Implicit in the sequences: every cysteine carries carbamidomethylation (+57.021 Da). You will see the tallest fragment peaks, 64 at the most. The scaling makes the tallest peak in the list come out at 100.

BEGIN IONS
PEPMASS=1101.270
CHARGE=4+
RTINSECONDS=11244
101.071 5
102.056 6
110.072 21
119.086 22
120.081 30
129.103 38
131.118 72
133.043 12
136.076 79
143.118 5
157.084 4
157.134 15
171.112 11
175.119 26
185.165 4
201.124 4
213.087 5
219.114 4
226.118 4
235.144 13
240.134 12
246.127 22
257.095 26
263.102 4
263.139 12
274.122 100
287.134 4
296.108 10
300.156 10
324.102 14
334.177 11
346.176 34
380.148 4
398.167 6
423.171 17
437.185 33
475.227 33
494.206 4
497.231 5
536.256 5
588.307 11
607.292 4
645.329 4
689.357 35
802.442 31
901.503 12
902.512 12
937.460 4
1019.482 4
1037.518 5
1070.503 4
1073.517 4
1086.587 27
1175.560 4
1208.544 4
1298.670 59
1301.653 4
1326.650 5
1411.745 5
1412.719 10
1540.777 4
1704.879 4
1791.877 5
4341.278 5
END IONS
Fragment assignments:
175.119 y1 +R
475.227 y4 +GNE
588.307 y5 +I
689.357 y6 +T
802.442 y7 +I
901.503 y8 +V
1086.587 y10 +GQ
1298.670 y12 +PD
1411.745 y13 +L
1540.777 y14 +E
274.122 b2 +LC
437.185 b3 +Y
536.256 b4 +V
607.292 b5 +A
287.134 y2-NH3
1019.482 b18-NH3++
246.127 a2
143.118 VA-CO internal
171.112 VA internal
213.087 PD internal
235.144 YV-CO internal
263.102 DF internal
263.139 YV internal
296.108 CY-CO internal
300.156 ALD internal
324.102 CY internal
334.177 YVA internal
380.148 SYE internal
398.167 PDGQ internal
423.171 CYV internal
494.206 CYVA internal
497.231 PDGQV internal
101.071 imm(Q)
102.056 imm(E)
120.081 imm(F)
133.043 imm(C(cam))
136.076 imm(Y)
902.512 y8 13C
Match: LCYVALDFEQEMVRAAASSSPERSYELPDGQVITIGNER via the M+1 peak
Posterior probability: 0.60
Runners-up: LCYVALDFEQ(+0.98)EMVRAAASSSPERSYELPDGQVITIGNER 0.30
Species: Homo sapiens
Precursor neutral mass: 4401.051 Da (M+1 peak)

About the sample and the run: This sample is of Homo sapiens origin. Experimental condition: material: peripheral blood mononuclear cells; treatment: inflammatory stimulation plus dexamethasone; extract: nuclear proteins; method: Q Exactive LC-MS/MS. The proteins underwent trypsin digestion. The method of fragmentation was HCD.